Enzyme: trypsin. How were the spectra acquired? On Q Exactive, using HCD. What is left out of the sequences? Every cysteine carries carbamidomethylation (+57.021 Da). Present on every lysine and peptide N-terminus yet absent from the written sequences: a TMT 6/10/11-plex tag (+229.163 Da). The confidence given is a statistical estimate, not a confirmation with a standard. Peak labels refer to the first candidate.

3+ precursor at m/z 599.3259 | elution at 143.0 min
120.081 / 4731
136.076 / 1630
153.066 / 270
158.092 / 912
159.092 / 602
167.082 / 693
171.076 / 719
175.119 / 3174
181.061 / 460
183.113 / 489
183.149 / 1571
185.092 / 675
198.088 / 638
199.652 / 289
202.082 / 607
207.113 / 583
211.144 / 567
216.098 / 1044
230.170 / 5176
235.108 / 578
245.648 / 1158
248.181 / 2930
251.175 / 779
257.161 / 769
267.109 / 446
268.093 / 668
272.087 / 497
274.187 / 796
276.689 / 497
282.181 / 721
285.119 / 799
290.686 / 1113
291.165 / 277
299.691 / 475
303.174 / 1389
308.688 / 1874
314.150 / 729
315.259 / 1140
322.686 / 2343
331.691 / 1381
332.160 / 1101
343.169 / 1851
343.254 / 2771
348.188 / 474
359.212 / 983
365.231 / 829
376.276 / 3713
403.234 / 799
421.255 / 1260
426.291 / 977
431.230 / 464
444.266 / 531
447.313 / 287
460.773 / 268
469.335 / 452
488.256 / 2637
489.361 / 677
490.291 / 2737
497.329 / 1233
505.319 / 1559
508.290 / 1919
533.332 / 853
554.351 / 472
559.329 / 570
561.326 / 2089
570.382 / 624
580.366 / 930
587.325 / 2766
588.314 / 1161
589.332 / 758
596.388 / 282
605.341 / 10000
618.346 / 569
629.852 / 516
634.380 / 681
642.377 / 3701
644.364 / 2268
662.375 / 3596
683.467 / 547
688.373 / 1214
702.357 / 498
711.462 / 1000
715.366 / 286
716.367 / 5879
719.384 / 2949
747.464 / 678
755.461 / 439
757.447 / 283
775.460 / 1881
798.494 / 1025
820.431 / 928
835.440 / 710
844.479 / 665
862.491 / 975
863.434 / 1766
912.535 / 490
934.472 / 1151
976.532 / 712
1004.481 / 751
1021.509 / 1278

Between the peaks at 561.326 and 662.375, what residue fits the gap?
Measured gap 101.049 versus residue mass 101.048: a match to threonine (T).

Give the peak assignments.
| m/z | ion |
|---|---|
| 175.119 | y1 +R |
| 274.187 | y2 +V |
| 421.255 | y3 +F |
| 508.290 | y4 +S |
| 605.341 | y5 +P |
| 303.174 | y5²⁺ |
| 719.384 | y6 +N |
| 820.431 | y7 +T |
| 934.472 | y8 +N |
| 1021.509 | y9 +S |
| 343.254 | b1 +L |
| 490.291 | b2 +M[Oxidation] |
| 561.326 | b3 +A |
| 662.375 | b4 +T |
| 775.460 | b5 +L |
| 862.491 | b6 +S |
| 976.532 | b7 +N |
| 158.092 | y1-NH3 |
| 257.161 | y2-NH3 |
| 587.325 | y5-H2O |
| 588.314 | y5-NH3 |
| 702.357 | y6-NH3 |
| 1004.481 | y9-NH3 |
| 426.291 | b2-CH4SO |
| 497.329 | b3-CH4SO |
| 644.364 | b4-H2O |
| 711.462 | b5-CH4SO |
| 757.447 | b5-H2O |
| 798.494 | b6-CH4SO |
| 844.479 | b6-H2O |
| 912.535 | b7-CH4SO |
| 315.259 | a1 |
| 533.332 | a3 |
| 634.380 | a4 |
| 747.464 | a5 |
| 167.082 | PS-H2O internal |
| 185.092 | PS internal |
| 198.088 | NT-H2O internal |
| 202.082 | SN internal |
| 207.113 | SF-CO internal |
| 216.098 | NT internal |
| 235.108 | SF internal |
| 314.150 | PSF-H2O internal |
| 332.160 | PSF internal |
| 431.230 | PSFV internal |
| 120.081 | Imm-F |
| 230.170 | whole tag |

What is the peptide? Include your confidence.
LM[Oxidation]ATLSNTNPSFVR
Assignment confidence: 99%

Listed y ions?
y1, y2, y3, y4, y5, y6, y7, y8 and y9.